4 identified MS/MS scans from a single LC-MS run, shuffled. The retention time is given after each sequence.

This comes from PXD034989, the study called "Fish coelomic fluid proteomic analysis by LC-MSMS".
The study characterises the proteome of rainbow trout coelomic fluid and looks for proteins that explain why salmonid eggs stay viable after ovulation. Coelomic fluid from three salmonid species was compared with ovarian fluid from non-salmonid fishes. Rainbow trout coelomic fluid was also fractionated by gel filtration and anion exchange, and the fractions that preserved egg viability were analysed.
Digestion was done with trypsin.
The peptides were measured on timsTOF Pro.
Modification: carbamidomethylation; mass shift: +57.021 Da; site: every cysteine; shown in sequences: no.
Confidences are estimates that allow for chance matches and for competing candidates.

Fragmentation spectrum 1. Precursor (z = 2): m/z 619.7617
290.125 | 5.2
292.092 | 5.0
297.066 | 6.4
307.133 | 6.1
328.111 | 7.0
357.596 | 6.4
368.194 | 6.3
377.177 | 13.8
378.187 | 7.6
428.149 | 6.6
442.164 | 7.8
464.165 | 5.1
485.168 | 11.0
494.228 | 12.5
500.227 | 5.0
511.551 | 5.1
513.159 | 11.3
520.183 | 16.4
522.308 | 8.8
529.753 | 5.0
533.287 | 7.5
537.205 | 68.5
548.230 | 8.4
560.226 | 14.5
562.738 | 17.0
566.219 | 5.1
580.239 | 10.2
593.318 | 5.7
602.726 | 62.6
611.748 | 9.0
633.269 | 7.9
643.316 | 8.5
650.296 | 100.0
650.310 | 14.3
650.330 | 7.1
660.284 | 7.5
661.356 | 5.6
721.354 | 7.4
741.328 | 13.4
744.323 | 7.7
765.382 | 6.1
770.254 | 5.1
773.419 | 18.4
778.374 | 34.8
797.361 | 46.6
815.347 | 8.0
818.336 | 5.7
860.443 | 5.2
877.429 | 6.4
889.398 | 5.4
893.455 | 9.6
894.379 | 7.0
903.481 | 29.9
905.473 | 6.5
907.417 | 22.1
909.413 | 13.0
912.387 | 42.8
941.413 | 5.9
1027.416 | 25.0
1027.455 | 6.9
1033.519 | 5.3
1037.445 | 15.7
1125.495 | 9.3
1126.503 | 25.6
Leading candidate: NPDDFLCSDR
Confidence: confident, 99%
Annotation:
290.125 | 5.2 (n/a)
292.092 | 5.0 (n/a)
297.066 | 6.4 (n/a)
307.133 | 6.1 (n/a)
328.111 | 7.0 (int PDD)
357.596 | 6.4 (n/a)
368.194 | 6.3 (n/a)
377.177 | 13.8 (y3)
378.187 | 7.6 (n/a)
428.149 | 6.6 (n/a)
442.164 | 7.8 (n/a)
464.165 | 5.1 (n/a)
485.168 | 11.0 (n/a)
494.228 | 12.5 (n/a)
500.227 | 5.0 (n/a)
511.551 | 5.1 (n/a)
513.159 | 11.3 (n/a)
520.183 | 16.4 (y4-NH3)
522.308 | 8.8 (n/a)
529.753 | 5.0 (n/a)
533.287 | 7.5 (n/a)
537.205 | 68.5 (y4)
548.230 | 8.4 (n/a)
560.226 | 14.5 (n/a)
562.738 | 17.0 (y9²⁺)
566.219 | 5.1 (n/a)
580.239 | 10.2 (n/a)
593.318 | 5.7 (n/a)
602.726 | 62.6 (n/a)
611.748 | 9.0 (n/a)
633.269 | 7.9 (y5-NH3)
643.316 | 8.5 (n/a)
650.296 | 100.0 (y5)
650.310 | 14.3 (n/a)
650.330 | 7.1 (n/a)
660.284 | 7.5 (n/a)
661.356 | 5.6 (n/a)
721.354 | 7.4 (n/a)
741.328 | 13.4 (n/a)
744.323 | 7.7 (n/a)
765.382 | 6.1 (n/a)
770.254 | 5.1 (n/a)
773.419 | 18.4 (n/a)
778.374 | 34.8 (n/a)
797.361 | 46.6 (y6)
815.347 | 8.0 (n/a)
818.336 | 5.7 (n/a)
860.443 | 5.2 (n/a)
877.429 | 6.4 (n/a)
889.398 | 5.4 (n/a)
893.455 | 9.6 (n/a)
894.379 | 7.0 (y7-H2O)
903.481 | 29.9 (n/a)
905.473 | 6.5 (n/a)
907.417 | 22.1 (n/a)
909.413 | 13.0 (n/a)
912.387 | 42.8 (y7)
941.413 | 5.9 (n/a)
1027.416 | 25.0 (y8)
1027.455 | 6.9 (n/a)
1033.519 | 5.3 (n/a)
1037.445 | 15.7 (n/a)
1125.495 | 9.3 (n/a)
1126.503 | 25.6 (n/a)
RT: 39.2 min

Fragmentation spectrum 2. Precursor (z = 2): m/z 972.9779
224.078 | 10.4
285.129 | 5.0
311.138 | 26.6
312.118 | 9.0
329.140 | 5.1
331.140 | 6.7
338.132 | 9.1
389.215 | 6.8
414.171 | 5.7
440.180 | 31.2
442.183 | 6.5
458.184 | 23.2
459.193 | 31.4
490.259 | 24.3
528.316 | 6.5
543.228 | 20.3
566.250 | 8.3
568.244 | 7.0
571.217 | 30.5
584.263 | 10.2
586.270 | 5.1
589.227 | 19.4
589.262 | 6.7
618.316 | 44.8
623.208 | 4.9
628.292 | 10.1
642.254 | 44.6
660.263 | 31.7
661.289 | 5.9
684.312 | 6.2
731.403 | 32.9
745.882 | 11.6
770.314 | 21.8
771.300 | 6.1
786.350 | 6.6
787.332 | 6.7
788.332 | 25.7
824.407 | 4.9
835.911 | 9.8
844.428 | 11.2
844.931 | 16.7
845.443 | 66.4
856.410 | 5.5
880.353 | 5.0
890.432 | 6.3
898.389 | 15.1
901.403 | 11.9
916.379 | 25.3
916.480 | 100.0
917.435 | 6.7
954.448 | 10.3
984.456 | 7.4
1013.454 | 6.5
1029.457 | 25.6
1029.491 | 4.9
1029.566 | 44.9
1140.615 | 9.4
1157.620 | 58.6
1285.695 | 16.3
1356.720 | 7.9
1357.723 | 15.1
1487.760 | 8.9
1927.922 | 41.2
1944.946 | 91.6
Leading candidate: EQAEMAQQLANLQTDVR
Confidence: confident, 99%
Annotation:
224.078 | 10.4 (n/a)
285.129 | 5.0 (n/a)
311.138 | 26.6 (b3-H2O)
312.118 | 9.0 (b3-NH3)
329.140 | 5.1 (b3)
331.140 | 6.7 (int MAQ)
338.132 | 9.1 (n/a)
389.215 | 6.8 (y3)
414.171 | 5.7 (n/a)
440.180 | 31.2 (b4-H2O)
442.183 | 6.5 (n/a)
458.184 | 23.2 (b4)
459.193 | 31.4 (n/a)
490.259 | 24.3 (y4)
528.316 | 6.5 (n/a)
543.228 | 20.3 (n/a)
566.250 | 8.3 (n/a)
568.244 | 7.0 (n/a)
571.217 | 30.5 (b5-H2O)
584.263 | 10.2 (n/a)
586.270 | 5.1 (n/a)
589.227 | 19.4 (b5)
589.262 | 6.7 (n/a)
618.316 | 44.8 (y5)
623.208 | 4.9 (n/a)
628.292 | 10.1 (n/a)
642.254 | 44.6 (b6-H2O)
660.263 | 31.7 (b6)
661.289 | 5.9 (n/a)
684.312 | 6.2 (n/a)
731.403 | 32.9 (y6)
745.882 | 11.6 (n/a)
770.314 | 21.8 (b7-H2O)
771.300 | 6.1 (b7-NH3)
786.350 | 6.6 (n/a)
787.332 | 6.7 (n/a)
788.332 | 25.7 (b7)
824.407 | 4.9 (n/a)
835.911 | 9.8 (y15-NH3²⁺)
844.428 | 11.2 (y15²⁺)
844.931 | 16.7 (y15²⁺ iso1)
845.443 | 66.4 (y7)
856.410 | 5.5 (n/a)
880.353 | 5.0 (n/a)
890.432 | 6.3 (n/a)
898.389 | 15.1 (n/a)
901.403 | 11.9 (n/a)
916.379 | 25.3 (b8)
916.480 | 100.0 (y8)
917.435 | 6.7 (n/a)
954.448 | 10.3 (n/a)
984.456 | 7.4 (n/a)
1013.454 | 6.5 (n/a)
1029.457 | 25.6 (b9)
1029.491 | 4.9 (n/a)
1029.566 | 44.9 (y9)
1140.615 | 9.4 (n/a)
1157.620 | 58.6 (y10)
1285.695 | 16.3 (y11)
1356.720 | 7.9 (y12)
1357.723 | 15.1 (n/a)
1487.760 | 8.9 (y13)
1927.922 | 41.2 (n/a)
1944.946 | 91.6 (prec)
RT: 65.4 min

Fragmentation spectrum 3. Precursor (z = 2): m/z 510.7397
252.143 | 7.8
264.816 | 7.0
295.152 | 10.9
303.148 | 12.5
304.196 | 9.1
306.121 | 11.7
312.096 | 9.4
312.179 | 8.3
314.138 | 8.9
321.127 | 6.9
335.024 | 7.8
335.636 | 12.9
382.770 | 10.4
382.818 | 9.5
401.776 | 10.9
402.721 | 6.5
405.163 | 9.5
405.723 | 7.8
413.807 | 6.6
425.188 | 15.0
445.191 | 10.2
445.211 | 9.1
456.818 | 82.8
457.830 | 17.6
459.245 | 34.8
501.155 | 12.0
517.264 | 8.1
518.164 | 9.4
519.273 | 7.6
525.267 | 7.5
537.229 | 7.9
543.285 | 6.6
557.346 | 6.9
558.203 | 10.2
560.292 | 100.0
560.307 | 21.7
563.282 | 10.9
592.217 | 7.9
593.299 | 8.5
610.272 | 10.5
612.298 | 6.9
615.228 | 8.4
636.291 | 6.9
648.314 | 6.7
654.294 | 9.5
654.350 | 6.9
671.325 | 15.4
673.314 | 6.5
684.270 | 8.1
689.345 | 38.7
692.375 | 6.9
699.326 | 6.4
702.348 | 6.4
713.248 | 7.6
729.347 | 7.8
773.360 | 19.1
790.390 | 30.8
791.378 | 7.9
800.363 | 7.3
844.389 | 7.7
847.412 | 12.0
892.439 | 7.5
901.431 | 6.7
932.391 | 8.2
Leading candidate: ETTETFHR
Confidence: confident, 99%
Annotation:
252.143 | 7.8 (n/a)
264.816 | 7.0 (n/a)
295.152 | 10.9 (y2-NH3)
303.148 | 12.5 (n/a)
304.196 | 9.1 (n/a)
306.121 | 11.7 (n/a)
312.096 | 9.4 (n/a)
312.179 | 8.3 (y2)
314.138 | 8.9 (b3-H2O)
321.127 | 6.9 (n/a)
335.024 | 7.8 (n/a)
335.636 | 12.9 (n/a)
382.770 | 10.4 (n/a)
382.818 | 9.5 (n/a)
401.776 | 10.9 (n/a)
402.721 | 6.5 (n/a)
405.163 | 9.5 (n/a)
405.723 | 7.8 (n/a)
413.807 | 6.6 (n/a)
425.188 | 15.0 (n/a)
445.191 | 10.2 (n/a)
445.211 | 9.1 (n/a)
456.818 | 82.8 (n/a)
457.830 | 17.6 (n/a)
459.245 | 34.8 (y3)
501.155 | 12.0 (n/a)
517.264 | 8.1 (n/a)
518.164 | 9.4 (n/a)
519.273 | 7.6 (n/a)
525.267 | 7.5 (n/a)
537.229 | 7.9 (n/a)
543.285 | 6.6 (n/a)
557.346 | 6.9 (n/a)
558.203 | 10.2 (n/a)
560.292 | 100.0 (y4)
560.307 | 21.7 (n/a)
563.282 | 10.9 (n/a)
592.217 | 7.9 (n/a)
593.299 | 8.5 (n/a)
610.272 | 10.5 (n/a)
612.298 | 6.9 (n/a)
615.228 | 8.4 (n/a)
636.291 | 6.9 (n/a)
648.314 | 6.7 (n/a)
654.294 | 9.5 (n/a)
654.350 | 6.9 (n/a)
671.325 | 15.4 (y5-H2O)
673.314 | 6.5 (n/a)
684.270 | 8.1 (n/a)
689.345 | 38.7 (y5)
692.375 | 6.9 (n/a)
699.326 | 6.4 (n/a)
702.348 | 6.4 (n/a)
713.248 | 7.6 (n/a)
729.347 | 7.8 (n/a)
773.360 | 19.1 (y6-NH3)
790.390 | 30.8 (y6)
791.378 | 7.9 (n/a)
800.363 | 7.3 (n/a)
844.389 | 7.7 (n/a)
847.412 | 12.0 (n/a)
892.439 | 7.5 (n/a)
901.431 | 6.7 (n/a)
932.391 | 8.2 (n/a)
RT: 0.4 min

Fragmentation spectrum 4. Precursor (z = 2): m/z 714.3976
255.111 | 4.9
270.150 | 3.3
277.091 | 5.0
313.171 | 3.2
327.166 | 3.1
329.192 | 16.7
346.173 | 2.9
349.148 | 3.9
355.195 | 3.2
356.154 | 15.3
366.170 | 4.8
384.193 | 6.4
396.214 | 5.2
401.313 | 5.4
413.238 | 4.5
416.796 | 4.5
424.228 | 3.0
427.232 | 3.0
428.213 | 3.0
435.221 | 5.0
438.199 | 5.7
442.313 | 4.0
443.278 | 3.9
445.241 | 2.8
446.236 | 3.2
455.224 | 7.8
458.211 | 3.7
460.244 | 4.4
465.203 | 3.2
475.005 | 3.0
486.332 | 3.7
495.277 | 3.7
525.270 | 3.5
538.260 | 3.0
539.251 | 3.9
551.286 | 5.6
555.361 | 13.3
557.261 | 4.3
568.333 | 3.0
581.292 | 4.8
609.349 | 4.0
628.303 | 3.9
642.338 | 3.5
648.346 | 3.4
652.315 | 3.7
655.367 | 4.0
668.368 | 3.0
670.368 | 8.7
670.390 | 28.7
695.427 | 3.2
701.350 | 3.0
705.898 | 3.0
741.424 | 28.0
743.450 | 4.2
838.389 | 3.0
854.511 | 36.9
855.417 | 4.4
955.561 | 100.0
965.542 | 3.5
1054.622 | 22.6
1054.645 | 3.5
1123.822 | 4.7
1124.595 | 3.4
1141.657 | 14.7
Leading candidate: TANSVTIADLLPGR
Confidence: confident, 99%
Annotation:
255.111 | 4.9 (n/a)
270.150 | 3.3 (n/a)
277.091 | 5.0 (n/a)
313.171 | 3.2 (n/a)
327.166 | 3.1 (n/a)
329.192 | 16.7 (y3)
346.173 | 2.9 (n/a)
349.148 | 3.9 (n/a)
355.195 | 3.2 (n/a)
356.154 | 15.3 (b4-H2O)
366.170 | 4.8 (n/a)
384.193 | 6.4 (n/a)
396.214 | 5.2 (n/a)
401.313 | 5.4 (n/a)
413.238 | 4.5 (int IADL)
416.796 | 4.5 (n/a)
424.228 | 3.0 (n/a)
427.232 | 3.0 (n/a)
428.213 | 3.0 (n/a)
435.221 | 5.0 (n/a)
438.199 | 5.7 (n/a)
442.313 | 4.0 (n/a)
443.278 | 3.9 (n/a)
445.241 | 2.8 (n/a)
446.236 | 3.2 (n/a)
455.224 | 7.8 (b5-H2O)
458.211 | 3.7 (n/a)
460.244 | 4.4 (n/a)
465.203 | 3.2 (n/a)
475.005 | 3.0 (n/a)
486.332 | 3.7 (n/a)
495.277 | 3.7 (n/a)
525.270 | 3.5 (n/a)
538.260 | 3.0 (n/a)
539.251 | 3.9 (n/a)
551.286 | 5.6 (n/a)
555.361 | 13.3 (y5)
557.261 | 4.3 (b6-NH3)
568.333 | 3.0 (n/a)
581.292 | 4.8 (n/a)
609.349 | 4.0 (n/a)
628.303 | 3.9 (n/a)
642.338 | 3.5 (n/a)
648.346 | 3.4 (n/a)
652.315 | 3.7 (n/a)
655.367 | 4.0 (y13-NH3²⁺)
668.368 | 3.0 (n/a)
670.368 | 8.7 (n/a)
670.390 | 28.7 (y6)
695.427 | 3.2 (n/a)
701.350 | 3.0 (n/a)
705.898 | 3.0 (n/a)
741.424 | 28.0 (y7)
743.450 | 4.2 (n/a)
838.389 | 3.0 (n/a)
854.511 | 36.9 (y8)
855.417 | 4.4 (b9-H2O)
955.561 | 100.0 (y9)
965.542 | 3.5 (n/a)
1054.622 | 22.6 (y10)
1054.645 | 3.5 (n/a)
1123.822 | 4.7 (n/a)
1124.595 | 3.4 (n/a)
1141.657 | 14.7 (y11)
RT: 72.9 min